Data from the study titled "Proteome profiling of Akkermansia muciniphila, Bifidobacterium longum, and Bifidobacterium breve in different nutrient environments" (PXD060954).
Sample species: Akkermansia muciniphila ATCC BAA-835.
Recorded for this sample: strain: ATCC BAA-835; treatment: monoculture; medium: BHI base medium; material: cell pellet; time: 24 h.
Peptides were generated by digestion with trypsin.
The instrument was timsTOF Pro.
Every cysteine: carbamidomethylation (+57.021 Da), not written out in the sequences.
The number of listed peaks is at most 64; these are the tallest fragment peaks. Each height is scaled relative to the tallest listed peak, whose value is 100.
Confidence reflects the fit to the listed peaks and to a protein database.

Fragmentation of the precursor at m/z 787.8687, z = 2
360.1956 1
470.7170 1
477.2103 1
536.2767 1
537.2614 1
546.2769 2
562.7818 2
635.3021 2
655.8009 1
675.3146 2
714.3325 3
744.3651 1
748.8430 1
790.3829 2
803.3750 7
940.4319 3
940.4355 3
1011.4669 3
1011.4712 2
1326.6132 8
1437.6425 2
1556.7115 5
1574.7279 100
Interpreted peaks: 360.1956: y_3 | 546.2769: y_4 | 675.3146: y_5 | 803.3750: y_6 | 940.4355: y_7 | 470.7170: y_7^2+ | 1011.4712: y_8 | 562.7818: y_9^2+ | 1326.6132: y_11 | 714.3325: y_12^2+ | 635.3021: b_6 | 1574.7279: p
Candidate peptides:
- FTSDLAHQEWNAR (99%)
Formula: C69H99N21O22
Calculated monoisotopic mass: 1573.7274 Da
Share of listed intensity explained: 87%
Organism: Akkermansia muciniphila
Measured neutral mass: 1573.723 Da
Residues the ladder does not order: S3-D4, N11-R13